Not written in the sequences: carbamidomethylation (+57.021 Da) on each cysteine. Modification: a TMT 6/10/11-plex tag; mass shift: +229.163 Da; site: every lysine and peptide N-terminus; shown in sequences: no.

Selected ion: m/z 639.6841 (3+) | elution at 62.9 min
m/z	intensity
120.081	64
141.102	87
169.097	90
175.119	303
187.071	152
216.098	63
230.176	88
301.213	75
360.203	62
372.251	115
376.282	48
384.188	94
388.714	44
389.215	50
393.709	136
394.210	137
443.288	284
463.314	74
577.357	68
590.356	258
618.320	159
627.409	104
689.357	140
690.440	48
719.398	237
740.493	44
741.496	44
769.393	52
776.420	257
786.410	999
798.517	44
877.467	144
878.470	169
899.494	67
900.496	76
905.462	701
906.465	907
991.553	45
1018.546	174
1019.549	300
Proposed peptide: AAAFEGELIPASQIDR (very strong)
Modified residues: only the fixed ones | Chemical formula: C82[13C]4H138N21[15N]O27 | Backbone bonds with an ion: 11 of 15
Annotated peaks: imm F (120.081), int PA-CO (141.102), int PA (169.097), y1 (175.119), int EG (187.071), int SQ (216.098), b2 (372.251), int PASQ (384.188), y7++ (393.709), y7++ isotope (394.210), b3 (443.288), b4 (590.356), y5 (618.320), y6 (689.357), b5 (719.398), y7-NH3 (769.393), b6 (776.420), y7 (786.410), a7 (877.467), y8 (899.494), y8 isotope (900.496), b7 (905.462), b8 (1018.546)

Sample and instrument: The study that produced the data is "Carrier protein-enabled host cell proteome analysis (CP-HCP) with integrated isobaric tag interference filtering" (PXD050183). Material from Escherichia coli was analysed. The sample: strain: DH5-alpha; material: cell lysate digest; medium: LB broth. Protease: trypsin. Data were collected with HCD fragmentation on Orbitrap Fusion.